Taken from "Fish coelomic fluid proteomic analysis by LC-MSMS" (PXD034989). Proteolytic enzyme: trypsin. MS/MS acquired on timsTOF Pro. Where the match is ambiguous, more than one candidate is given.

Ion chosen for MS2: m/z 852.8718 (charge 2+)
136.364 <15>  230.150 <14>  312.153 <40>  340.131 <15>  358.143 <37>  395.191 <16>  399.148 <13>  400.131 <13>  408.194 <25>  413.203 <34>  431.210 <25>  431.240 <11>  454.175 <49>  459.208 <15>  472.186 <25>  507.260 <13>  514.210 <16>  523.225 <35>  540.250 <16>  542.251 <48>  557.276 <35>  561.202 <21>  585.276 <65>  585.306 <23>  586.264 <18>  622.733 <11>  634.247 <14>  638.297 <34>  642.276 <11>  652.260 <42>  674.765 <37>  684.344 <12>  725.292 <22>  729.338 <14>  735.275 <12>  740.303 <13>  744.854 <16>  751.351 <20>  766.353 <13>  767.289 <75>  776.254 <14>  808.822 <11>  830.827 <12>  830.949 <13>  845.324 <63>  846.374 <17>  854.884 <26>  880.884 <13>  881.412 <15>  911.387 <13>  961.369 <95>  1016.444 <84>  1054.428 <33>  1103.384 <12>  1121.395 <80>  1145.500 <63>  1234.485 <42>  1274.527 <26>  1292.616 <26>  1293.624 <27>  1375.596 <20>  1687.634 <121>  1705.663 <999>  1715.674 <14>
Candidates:
1. ETVTEESYQMC[Carbamidomethyl]LSK 0.90
Modified residues: carbamidomethylation on C11
Chemical formula: C70H113N17O28S2
Calculated monoisotopic mass: 1703.7382 Da
Precursor mass error: -5.4 ppm
Intensity explained: 14%
Bonds covered: 7 of 13
Protein match: Eukaryotic translation elongation factor 2b (LOC116037296, A0A8C9Y9K4)
Protein positions: 581-594
Measured neutral mass: 1703.729 Da
Explained peaks: [(507.260, "y4"), (638.297, "y5 +M"), (766.353, "y6 +Q"), (1016.444, "y8 +SY"), (1145.500, "y9 +E"), (1274.527, "y10 +E"), (1375.596, "y11 +T"), (431.210, "b4"), (312.153, "b3-H2O"), (413.203, "b4-H2O"), (542.251, "b5-H2O")]